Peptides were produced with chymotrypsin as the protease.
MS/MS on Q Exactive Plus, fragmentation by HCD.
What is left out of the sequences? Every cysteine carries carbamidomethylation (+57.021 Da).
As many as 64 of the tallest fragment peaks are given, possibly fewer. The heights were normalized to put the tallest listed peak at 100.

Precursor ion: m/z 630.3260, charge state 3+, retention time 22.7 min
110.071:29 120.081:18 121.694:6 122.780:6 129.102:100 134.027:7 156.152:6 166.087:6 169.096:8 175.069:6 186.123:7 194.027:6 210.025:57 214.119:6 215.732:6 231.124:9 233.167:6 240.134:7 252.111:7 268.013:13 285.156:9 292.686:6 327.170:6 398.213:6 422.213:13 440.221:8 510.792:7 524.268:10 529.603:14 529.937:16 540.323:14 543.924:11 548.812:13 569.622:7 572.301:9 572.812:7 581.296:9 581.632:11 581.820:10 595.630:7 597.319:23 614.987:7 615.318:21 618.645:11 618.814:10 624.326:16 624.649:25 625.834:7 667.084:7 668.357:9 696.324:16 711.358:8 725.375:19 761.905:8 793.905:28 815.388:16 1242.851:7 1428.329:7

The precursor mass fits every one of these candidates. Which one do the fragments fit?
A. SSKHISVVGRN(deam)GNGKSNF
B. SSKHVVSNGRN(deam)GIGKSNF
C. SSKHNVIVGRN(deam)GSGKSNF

Result: C, SSKHNVIVGRN(deam)GSGKSNF.

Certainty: 95%
Peak annotations:
mz,ion
110.071,H immonium
793.905,y15²⁺
624.649,parent-NH3³⁺
597.319,b11²⁺
725.375,y14²⁺
120.081,F immonium
529.937,y15³⁺ iso1
624.326,parent-H2O³⁺
696.324,y7
529.603,y15³⁺
422.213,b4-H2O
618.814,y12²⁺
572.301,y16³⁺
285.156,b3-H2O
668.357,y13²⁺
440.221,b4
761.905,b15²⁺
625.834,b12²⁺
166.087,y1
327.170,b6²⁺
175.069,b2